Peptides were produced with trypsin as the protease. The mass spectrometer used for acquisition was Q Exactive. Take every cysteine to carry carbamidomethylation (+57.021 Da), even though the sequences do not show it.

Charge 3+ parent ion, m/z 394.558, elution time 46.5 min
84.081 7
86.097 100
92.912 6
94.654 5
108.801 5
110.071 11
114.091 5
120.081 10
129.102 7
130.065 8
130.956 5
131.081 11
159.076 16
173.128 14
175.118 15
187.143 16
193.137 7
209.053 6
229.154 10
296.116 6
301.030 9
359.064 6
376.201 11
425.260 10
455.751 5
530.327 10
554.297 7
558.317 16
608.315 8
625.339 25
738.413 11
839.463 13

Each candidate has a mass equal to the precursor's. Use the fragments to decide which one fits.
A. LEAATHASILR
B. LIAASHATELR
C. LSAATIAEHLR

C (LSAATIAEHLR). Matched b and y ions per candidate: 1 for A, 1 for B and 7 for C.

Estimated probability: 99%
Peak annotations: 86.097: L/I immonium, 110.071: H immonium, 131.081: internal-SA-28, 159.076: internal-SA, 173.128: a2, 175.118: y1, 425.260: y3, 455.751: y8^2, 554.297: y4, 608.315: y5-17, 625.339: y5, 738.413: y6, 839.463: y7